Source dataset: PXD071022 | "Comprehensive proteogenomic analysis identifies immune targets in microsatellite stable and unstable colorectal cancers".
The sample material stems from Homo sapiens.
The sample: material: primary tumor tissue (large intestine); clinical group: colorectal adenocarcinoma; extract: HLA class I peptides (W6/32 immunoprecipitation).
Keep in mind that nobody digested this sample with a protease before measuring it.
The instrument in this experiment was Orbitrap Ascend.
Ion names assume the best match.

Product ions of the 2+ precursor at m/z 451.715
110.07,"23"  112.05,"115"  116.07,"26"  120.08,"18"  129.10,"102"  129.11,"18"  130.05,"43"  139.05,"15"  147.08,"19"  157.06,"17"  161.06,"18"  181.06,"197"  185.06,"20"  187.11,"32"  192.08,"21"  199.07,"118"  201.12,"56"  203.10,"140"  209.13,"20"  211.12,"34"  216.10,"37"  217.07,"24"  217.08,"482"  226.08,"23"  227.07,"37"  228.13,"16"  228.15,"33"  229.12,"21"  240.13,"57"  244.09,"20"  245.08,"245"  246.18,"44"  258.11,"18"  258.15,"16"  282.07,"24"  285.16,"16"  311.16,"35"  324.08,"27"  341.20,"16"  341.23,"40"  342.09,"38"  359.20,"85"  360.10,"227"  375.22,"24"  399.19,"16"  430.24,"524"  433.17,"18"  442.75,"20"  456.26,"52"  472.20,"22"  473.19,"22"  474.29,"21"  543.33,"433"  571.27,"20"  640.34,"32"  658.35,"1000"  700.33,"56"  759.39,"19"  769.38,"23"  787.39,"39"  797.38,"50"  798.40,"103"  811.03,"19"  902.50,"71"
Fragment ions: y2 +PS = 203.10 | y3 +R = 359.20 | y4 +A = 430.24 | y5 +L = 543.33 | y6 +D = 658.35 | y7 +E = 787.39 | b2 +DE = 245.08 | b3 +D = 360.10 | b4 +L = 473.19 | b6 +AR = 700.33 | b7 +P = 797.38 | b7(2+) = 399.19 | y3-H2O = 341.20 | y6-H2O = 640.34 | y7-H2O = 769.38 | b2-H2O = 227.07 | b3-H2O = 342.09 | a2 = 217.08 | int DL-CO = 201.12 | int AR = 228.15 | int DL = 229.12 | int LAR = 341.23 | int DLAR = 456.26
Shortlist:
1. DEDLARPS | confident
Calculated monoisotopic mass: 901.4141 Da | Explained intensity: 70% | Bond coverage: 7 of 7 | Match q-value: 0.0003 | Taxon: Homo sapiens | Observed mass: 901.415 Da | Order not shown by the fragments: none